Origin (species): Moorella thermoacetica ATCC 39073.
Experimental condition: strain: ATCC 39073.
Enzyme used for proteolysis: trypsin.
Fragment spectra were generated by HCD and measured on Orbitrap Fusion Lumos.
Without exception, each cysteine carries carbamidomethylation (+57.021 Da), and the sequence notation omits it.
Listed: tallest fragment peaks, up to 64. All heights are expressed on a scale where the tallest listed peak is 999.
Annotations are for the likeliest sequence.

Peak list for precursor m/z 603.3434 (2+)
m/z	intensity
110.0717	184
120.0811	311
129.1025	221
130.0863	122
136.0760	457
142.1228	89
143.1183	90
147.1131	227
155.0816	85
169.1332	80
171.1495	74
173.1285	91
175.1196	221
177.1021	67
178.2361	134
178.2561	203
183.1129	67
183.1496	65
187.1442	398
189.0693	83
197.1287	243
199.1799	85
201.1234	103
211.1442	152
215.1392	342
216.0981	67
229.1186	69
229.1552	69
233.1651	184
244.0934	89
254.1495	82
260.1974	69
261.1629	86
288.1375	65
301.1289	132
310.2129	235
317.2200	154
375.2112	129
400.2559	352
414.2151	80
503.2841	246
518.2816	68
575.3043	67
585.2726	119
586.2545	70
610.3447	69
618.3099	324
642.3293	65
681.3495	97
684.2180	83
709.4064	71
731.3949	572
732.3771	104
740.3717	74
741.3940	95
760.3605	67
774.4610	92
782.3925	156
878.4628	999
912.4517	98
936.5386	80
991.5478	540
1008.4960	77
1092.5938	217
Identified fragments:
120.0811 → Imm-F
129.1025 → y1-H2O
130.0863 → y1-NH3
147.1131 → y1
187.1442 → a2
197.1287 → b2-H2O
201.1234 → LD-CO internal
215.1392 → b2
229.1186 → LD internal
244.0934 → GEG internal
260.1974 → y2
310.2129 → b3-H2O
317.2200 → y3
503.2841 → y5
618.3099 → y6
731.3949 → y7
878.4628 → y8
991.5478 → y9
1092.5938 → y10
Interpretation: LTIFLDGEGIK (0.99)
Molecular formula: C56H92N12O17 | Calculated mass: 1204.6703 Da | Mass error: +1.6 ppm | Intensity explained: 52% | Cleavages seen: 9 of 10 | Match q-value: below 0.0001 | Measured neutral mass: 1204.672 Da
Probable co-eluting peptide: YHLIDVGNITYEELK, 3+, precursor 602.98. Ions: b2 301.1289, b3 414.2151, y4 518.2816, b5 642.3293, y5 681.3495, b6 741.3940, y6 782.3925